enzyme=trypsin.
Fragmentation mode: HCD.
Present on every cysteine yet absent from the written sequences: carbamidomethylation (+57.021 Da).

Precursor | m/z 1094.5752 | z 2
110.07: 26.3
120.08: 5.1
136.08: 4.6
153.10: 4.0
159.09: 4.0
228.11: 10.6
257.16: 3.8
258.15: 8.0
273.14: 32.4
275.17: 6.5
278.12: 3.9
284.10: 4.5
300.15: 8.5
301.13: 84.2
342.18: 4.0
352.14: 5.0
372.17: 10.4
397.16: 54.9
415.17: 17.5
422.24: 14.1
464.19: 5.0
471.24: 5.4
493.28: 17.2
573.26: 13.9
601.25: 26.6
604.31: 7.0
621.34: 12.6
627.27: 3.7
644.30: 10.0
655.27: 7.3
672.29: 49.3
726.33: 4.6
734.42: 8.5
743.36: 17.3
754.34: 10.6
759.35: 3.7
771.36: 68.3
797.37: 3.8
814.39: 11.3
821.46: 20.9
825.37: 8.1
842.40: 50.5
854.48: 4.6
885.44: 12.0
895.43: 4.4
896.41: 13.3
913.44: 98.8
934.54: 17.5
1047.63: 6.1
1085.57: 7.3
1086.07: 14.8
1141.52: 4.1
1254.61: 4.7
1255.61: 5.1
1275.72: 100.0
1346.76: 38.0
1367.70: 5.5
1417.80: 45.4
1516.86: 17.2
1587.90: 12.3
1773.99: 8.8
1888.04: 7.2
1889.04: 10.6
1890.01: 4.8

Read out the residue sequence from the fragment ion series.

The uncharged mass of the precursor at m/z 1094.5752 (2+) is 2187.136 Da.

y ladder from the C-terminus, baseline water + proton = 19.018:
y2 275.17: +256.15 = a gap that may be K + Q (this step gives no order)
y3 422.24: +147.07 = F
y4 493.28: +71.04 = A
y5 621.34: +128.06 = Q
y6 734.42: +113.08 = L/I
y7 821.46: +87.04 = S
y8 934.54: +113.08 = L/I
y9 1047.63: +113.09 = L/I
y11 1275.72: +228.09 = a gap that may be M + P, or N + N (this step gives no order)
y12 1346.76: +71.04 = A
y13 1417.80: +71.04 = A
y14 1516.86: +99.06 = V
y15 1587.90: +71.04 = A
y16 1773.99: +186.09 = W
y17 1888.04: +114.05 = N
Spacing between the final y ion and MH+: 300.10 = a gap that may be H + Y, or N + W (this step gives no order)

With a proton (1.007) as the starting point, the b ladder from the N-terminus reads:
b2 301.13: +300.12 = a gap that may be H + Y, or N + W (this step gives no order)
b3 415.17: +114.04 = N
b4 601.25: +186.08 = W
b5 672.29: +71.04 = A
b6 771.36: +99.07 = V
b7 842.40: +71.04 = A
b8 913.44: +71.04 = A
b10 1141.52: +228.08 = a gap that may be M + P, or N + N (this step gives no order)
b11 1254.61: +113.09 = L/I
b12 1367.70: +113.09 = L/I

From these steps alone: [gap 300.12]NWAVAA[gap 228.08]LLSLQAF[gap 256.15]. Each L may be isoleucine.

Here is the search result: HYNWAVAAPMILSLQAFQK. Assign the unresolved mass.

HY weighs 300.122, for the gap of 300.12.
PM weighs 228.093, for the gap of 228.08.
QK weighs 256.154, for the gap of 256.15.
Peptide mass: 2187.130 Da (calculated).

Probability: 98%
Peaks accounted for: 110.07: imm H; 120.08: imm F; 136.08: imm Y; 159.09: imm W; 257.16: y2-H2O; 258.15: y2-NH3; 273.14: a2; 275.17: y2; 278.12: YN internal; 301.13: b2; 342.18: PMI internal; 372.17: NWA internal; 397.16: b3-H2O; 415.17: b3; 422.24: y3; 464.19: YNW internal; 471.24: NWAV internal; 493.28: y4; 573.26: a4; 601.25: b4; 604.31: y5-NH3; 621.34: y5; 644.30: a5; 655.27: b5-NH3; 672.29: b5; 734.42: y6; 743.36: a6; 754.34: b6-NH3; 771.36: b6; 821.46: y7; 825.37: b7-NH3; 842.40: b7; 885.44: a8; 895.43: b8-H2O; 896.41: b8-NH3; 913.44: b8; 934.54: y8; 1047.63: y9; 1085.57: precursor-H2O++; 1086.07: precursor-NH3++; 1141.52: b10; 1254.61: b11; 1255.61: b11 iso1; 1275.72: y11; 1346.76: y12; 1367.70: b12; 1417.80: y13; 1516.86: y14; 1587.90: y15; 1773.99: y16; 1888.04: y17; 1889.04: y17 iso1